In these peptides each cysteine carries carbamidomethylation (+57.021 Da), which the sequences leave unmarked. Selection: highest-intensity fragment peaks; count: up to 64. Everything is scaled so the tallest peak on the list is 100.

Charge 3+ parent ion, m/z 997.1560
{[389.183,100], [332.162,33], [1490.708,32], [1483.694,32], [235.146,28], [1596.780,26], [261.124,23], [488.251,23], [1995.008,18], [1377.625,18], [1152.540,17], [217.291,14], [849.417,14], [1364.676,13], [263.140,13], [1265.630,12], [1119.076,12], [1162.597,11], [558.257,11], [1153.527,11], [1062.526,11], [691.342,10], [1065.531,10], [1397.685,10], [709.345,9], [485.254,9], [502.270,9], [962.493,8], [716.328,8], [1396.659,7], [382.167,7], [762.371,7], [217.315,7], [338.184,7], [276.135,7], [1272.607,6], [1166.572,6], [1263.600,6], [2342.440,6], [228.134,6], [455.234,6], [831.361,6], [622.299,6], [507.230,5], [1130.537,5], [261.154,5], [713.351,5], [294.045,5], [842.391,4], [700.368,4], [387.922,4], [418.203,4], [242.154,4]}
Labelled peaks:
m/z 338.184: y2
m/z 485.254: y3
m/z 622.299: y4
m/z 709.345: y5
m/z 1065.531: y8
m/z 1152.540: y9
m/z 1265.630: y10
m/z 1396.659: y11
m/z 1483.694: y12
m/z 1596.780: y13
m/z 1062.526: y18(2+)
m/z 1119.076: y19(2+)
m/z 1162.597: y20(2+)
m/z 263.140: b2
m/z 691.342: y5-H2O
m/z 235.146: a2
m/z 332.162: internal MSI
Candidates:
#1 YVGQSMSISNLNVLSMLSENLSHFYR (confidence 0.99)
Elemental formula: C131H205N35O41S2
Theoretical neutral mass: 2988.4474 Da
Precursor error: -0.4 ppm
Backbone bonds with an ion: 14 of 25
Protein match: Carbonic anhydrase (ca6, A0A8M3ANQ1)
Protein positions: 191-216
Protein's organism: Danio rerio
Precursor neutral mass: 2988.446 Da

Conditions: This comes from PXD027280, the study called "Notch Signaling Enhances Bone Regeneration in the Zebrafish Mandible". organism=Danio rerio. Sample conditions: material: regenerating mandible tissue. Digestion of the proteins employed trypsin. Which instrument? Q Exactive HF. Fragments with a clear isotope pattern were recalculated as singly charged ions.